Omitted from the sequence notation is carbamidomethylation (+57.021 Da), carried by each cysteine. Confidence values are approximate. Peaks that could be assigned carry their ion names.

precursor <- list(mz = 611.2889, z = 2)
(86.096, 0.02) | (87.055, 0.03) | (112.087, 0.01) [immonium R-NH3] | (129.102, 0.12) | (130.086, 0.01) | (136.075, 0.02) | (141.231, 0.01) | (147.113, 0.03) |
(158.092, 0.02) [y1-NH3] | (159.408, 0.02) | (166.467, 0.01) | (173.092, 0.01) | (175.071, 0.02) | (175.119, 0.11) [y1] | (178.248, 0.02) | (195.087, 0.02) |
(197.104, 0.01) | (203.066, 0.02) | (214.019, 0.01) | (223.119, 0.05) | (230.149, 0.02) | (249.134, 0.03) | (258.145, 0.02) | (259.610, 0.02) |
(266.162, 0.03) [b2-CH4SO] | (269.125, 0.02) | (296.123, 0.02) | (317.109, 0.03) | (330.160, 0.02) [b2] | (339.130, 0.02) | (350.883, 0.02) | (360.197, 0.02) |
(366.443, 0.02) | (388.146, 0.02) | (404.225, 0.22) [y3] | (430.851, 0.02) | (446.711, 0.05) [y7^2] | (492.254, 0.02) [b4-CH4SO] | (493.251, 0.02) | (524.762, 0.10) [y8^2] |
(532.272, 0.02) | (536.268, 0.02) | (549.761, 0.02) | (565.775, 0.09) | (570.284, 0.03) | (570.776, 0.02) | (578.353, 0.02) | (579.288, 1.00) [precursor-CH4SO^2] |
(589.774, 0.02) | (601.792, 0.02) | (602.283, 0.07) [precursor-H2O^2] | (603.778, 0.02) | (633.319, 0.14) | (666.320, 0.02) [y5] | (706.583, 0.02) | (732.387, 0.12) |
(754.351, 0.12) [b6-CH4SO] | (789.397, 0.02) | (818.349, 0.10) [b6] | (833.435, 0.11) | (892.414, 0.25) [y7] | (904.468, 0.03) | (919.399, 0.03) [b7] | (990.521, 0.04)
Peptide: [+26.0157]-M[+15.9949]RPEFDTQR (90%)
PTMs: an acetaldehyde adduct on the N-terminus and oxidation on M1; Cleavages seen: 6 of 8; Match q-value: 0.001; Precursor neutral mass: 1220.563 Da

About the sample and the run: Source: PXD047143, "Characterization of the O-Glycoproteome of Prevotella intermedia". The sample analysed here came from Prevotella intermedia ATCC 25611 = DSM 20706. The sample: strain: ATCC 25611. Proteins were cut into peptides with trypsin. The spectra were recorded on Orbitrap Fusion Lumos.